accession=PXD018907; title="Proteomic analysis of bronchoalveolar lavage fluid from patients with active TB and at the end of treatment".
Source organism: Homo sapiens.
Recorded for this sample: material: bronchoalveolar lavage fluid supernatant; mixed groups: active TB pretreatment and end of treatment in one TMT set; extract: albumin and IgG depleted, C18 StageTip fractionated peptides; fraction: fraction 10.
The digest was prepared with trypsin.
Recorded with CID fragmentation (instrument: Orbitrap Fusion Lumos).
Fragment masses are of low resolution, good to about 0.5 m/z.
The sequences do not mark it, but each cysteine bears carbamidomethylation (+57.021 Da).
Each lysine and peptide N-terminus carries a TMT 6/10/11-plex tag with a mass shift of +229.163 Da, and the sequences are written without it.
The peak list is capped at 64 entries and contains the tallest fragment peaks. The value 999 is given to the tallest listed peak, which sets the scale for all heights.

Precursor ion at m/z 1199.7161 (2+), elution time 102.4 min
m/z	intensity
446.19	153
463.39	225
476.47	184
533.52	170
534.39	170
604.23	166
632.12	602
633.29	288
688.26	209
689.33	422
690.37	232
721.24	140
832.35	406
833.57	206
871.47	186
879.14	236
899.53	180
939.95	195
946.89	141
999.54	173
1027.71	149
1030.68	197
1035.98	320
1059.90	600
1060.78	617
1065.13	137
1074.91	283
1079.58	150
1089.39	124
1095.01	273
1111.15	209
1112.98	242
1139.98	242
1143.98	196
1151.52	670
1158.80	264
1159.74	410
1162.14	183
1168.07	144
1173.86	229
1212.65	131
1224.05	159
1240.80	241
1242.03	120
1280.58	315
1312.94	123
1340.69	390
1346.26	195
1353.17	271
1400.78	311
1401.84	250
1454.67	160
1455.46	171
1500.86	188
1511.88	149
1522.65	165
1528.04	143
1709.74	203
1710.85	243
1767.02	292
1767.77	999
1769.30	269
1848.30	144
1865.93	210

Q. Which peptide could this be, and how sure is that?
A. VFGVGPLVNQVNINALASK (prob. 99%)

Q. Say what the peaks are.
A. y(2)-NH3 at 446.19; y(2) at 463.39; b(2) at 476.47; b(3) at 533.52; b(4) at 632.12; b(4) isotope at 633.29; b(5) at 689.33; b(5) isotope at 690.37; y(6) at 832.35; a(7) at 871.47; b(7) at 899.53; y(18)++ at 1035.98; y(8) at 1059.90; y(9) at 1158.80; b(10) at 1240.80; y(11) at 1400.78; y(11) isotope at 1401.84; y(15) at 1767.02; y(16) at 1865.93

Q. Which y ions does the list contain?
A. y2, y6, y8, y9, y11, y15, y16 and y18.

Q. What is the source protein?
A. Complement factor B (CFB, P00751), residues 427 to 445.

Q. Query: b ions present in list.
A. b2, b3, b4, b5, b7 and b10.

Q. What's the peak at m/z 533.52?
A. The m/z 533.52 peak is b(3), meaning the first 3 residues (VFG), charge 1+.